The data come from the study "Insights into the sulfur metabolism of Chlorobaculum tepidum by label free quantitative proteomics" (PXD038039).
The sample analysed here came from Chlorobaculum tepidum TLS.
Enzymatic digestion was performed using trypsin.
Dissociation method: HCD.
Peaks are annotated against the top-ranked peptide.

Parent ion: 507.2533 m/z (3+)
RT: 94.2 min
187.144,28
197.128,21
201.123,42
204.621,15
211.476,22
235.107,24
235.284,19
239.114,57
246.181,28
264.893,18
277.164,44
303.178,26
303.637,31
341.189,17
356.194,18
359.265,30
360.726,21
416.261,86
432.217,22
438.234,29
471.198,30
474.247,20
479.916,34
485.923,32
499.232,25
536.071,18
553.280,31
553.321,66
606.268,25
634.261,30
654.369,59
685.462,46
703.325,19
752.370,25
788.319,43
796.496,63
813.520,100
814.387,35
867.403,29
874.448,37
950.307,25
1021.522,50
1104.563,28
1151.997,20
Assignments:
b2 239.114
y4^2 277.164
y2 303.178
y3 416.261
parent-64^3 485.923
b4 499.232
y4 553.321
y5 654.369
b6 703.325
y7 874.448
y8 1021.522
y9-64 1104.563
Likeliest peptide: HTIM[Oxidation]FGYTHLQR (very strong)
PTMs: oxidation on M4
Formula: C68H102N20O18S
Error: -1.4 ppm
Matched intensity: 36%
From protein: Argininosuccinate lyase (argH, Q8KDJ5)
Protein positions: 155-166
Neutral mass: 1518.738 Da
Order not shown by the fragments: H1-T2, I3-M4, Q11-R12